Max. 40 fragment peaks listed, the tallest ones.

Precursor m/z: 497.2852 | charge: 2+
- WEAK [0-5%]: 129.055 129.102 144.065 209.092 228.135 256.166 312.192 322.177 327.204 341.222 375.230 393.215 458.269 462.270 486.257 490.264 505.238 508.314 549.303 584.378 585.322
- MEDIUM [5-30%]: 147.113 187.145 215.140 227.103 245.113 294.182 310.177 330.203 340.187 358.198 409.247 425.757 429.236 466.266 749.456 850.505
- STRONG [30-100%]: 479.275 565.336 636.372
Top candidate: (ac)-TTIAGVVYK
Certainty: 99%
Molecular formula: C46H76N10O14
Mass error: +1.6 ppm
Share of listed intensity explained: 74%
Bond coverage: 8 of 8
Protein match: Proteasome subunit beta type-7 (PSMB7, Q99436)
Protein positions: 44-52
Organism: Homo sapiens
Residues the ladder does not order: none
Marked peaks: 147.113: y1 | 310.177: y2 | 409.247: y3 | 508.314: y4 | 565.336: y5 | 636.372: y6 | 749.456: y7 | 375.230: y7^2+ | 850.505: y8 | 425.757: y8^2+ | 144.065: b1 | 245.113: b2 | 358.198: b3 | 429.236: b4 | 486.257: b5 | 585.322: b6 | 129.102: y1-H2O | 227.103: b2-H2O | 340.187: b3-H2O | 330.203: a3 | 187.145: internal TI-CO | 215.140: internal TI | 228.135: internal AGV | 256.166: internal GVV | 327.204: internal AGVV | 341.222: internal IAGV

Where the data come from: Taxonomy: Homo sapiens. Fragmentation mode: HCD.